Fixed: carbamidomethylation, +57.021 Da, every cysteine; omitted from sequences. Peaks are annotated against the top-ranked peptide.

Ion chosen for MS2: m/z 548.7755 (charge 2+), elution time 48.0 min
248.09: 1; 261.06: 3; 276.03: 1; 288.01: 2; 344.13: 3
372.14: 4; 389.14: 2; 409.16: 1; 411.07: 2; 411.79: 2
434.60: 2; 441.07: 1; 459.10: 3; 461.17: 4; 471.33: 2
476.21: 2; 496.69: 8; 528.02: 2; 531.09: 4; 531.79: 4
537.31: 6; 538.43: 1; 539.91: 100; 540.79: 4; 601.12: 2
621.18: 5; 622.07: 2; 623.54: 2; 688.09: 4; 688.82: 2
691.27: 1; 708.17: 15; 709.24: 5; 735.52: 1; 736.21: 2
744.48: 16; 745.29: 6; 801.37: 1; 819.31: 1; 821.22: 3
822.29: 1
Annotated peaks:
y2 +NK 261.06
y4 +SI 461.17
y5 +C 621.18
y6 +S 708.17
y7 +I 821.22
y7++ 411.07
b3-NH3 372.14
b4-NH3 459.10
precursor-H2O++ 539.91
y5 M+1 622.07
y6 M+1 709.24
y7 M+1 822.29
ID: QFISCSINK [firm]
PTMs: only the fixed ones | Precursor error: -1.7 ppm | Explained intensity: 63% | Bonds covered: 5 of 8

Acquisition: The analysed material came from Pieris rapae rapae. Conditions of this sample: health: wild-caught adult male. Proteolysis was carried out with trypsin. Acquisition: CID on Orbitrap Fusion Lumos. MS2 resolution: low (0.5 m/z tolerance).